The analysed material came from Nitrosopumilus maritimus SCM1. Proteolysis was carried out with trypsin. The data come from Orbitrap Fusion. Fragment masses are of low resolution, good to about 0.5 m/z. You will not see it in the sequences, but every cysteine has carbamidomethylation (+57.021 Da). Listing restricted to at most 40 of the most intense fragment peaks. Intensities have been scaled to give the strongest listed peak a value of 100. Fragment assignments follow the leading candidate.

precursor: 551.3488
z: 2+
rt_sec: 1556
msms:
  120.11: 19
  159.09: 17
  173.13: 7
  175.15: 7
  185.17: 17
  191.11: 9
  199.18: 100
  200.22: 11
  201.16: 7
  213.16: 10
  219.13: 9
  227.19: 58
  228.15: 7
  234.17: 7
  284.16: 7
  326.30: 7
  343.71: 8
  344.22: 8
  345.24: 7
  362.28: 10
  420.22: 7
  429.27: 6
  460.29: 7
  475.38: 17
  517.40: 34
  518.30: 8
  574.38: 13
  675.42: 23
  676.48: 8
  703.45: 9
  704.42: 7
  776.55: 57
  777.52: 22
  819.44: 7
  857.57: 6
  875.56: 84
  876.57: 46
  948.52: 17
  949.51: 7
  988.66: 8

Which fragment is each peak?
- 234.17: y(2)
- 362.28: y(3)
- 475.38: y(4)
- 574.38: y(5)
- 675.42: y(6)
- 776.55: y(7)
- 875.56: y(8)
- 988.66: y(9)
- 227.19: b(2)
- 326.30: b(3)
- 344.22: y(3)-H2O
- 857.57: y(8)-H2O
- 429.27: y(8)-H2O++
- 199.18: a(2)
- 676.48: y(6) isotope
- 777.52: y(7) isotope
- 876.57: y(8) isotope

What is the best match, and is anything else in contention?
LIVTTVLQSK (firm)

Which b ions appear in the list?
b2 and b3.

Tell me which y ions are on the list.
y2, y3, y4, y5, y6, y7, y8 and y9.